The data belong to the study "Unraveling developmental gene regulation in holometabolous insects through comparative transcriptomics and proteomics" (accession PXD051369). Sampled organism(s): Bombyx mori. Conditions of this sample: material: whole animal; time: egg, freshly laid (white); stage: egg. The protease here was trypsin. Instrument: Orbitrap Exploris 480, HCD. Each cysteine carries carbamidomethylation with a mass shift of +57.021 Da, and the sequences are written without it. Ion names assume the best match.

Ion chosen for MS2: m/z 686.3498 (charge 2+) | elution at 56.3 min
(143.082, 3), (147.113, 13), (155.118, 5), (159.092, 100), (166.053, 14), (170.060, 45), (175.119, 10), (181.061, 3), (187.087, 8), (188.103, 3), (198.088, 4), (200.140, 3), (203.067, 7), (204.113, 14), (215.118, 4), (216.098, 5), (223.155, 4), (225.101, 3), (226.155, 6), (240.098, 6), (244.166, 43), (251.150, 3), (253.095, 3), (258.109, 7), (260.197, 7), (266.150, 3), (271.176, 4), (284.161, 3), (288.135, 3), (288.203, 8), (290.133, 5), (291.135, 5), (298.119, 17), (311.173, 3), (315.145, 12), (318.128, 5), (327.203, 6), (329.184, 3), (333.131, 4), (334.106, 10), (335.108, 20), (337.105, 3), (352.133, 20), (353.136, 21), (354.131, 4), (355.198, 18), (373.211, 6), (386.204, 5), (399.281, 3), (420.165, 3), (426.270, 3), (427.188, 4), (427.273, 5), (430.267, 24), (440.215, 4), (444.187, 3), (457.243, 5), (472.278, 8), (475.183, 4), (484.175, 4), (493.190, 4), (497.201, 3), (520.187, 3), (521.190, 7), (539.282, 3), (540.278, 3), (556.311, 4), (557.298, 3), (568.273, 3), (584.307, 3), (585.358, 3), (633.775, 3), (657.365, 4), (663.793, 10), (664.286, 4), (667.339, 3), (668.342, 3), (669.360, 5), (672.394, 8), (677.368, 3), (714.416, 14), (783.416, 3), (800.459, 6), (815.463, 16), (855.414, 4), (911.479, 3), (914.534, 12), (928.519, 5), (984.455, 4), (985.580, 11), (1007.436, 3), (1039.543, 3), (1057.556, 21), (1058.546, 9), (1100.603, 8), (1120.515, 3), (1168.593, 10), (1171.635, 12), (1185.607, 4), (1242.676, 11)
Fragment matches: 147.113 y1 +K; 244.166 y2 +P; 373.211 y3 +E; 472.278 y4 +V; 585.358 y5 +I; 672.394 y6 +S; 800.459 y7 +Q; 928.519 y8 +Q; 1057.556 y9 +E; 1185.607 y10 +Q; 315.145 b2 +WQ; 444.187 b3 +E; 226.155 y2-H2O; 355.198 y3-H2O; 783.416 y7-NH3; 911.479 y8-NH3; 1039.543 y9-H2O; 1168.593 y10-NH3; 584.307 y10-H2O++; 298.119 b2-NH3; 311.173 int(QSI-H2O); 329.184 int(QSI); 457.243 int(QQSI); 159.092 immonium W
Best match: WQEQQSIVEPK (prob. 99%)
Calculated mass: 1370.6830 Da; Mass error: +1.5 ppm; Share of listed intensity explained: 37%; Observed mass: 1370.685 Da; Order not shown by the fragments: none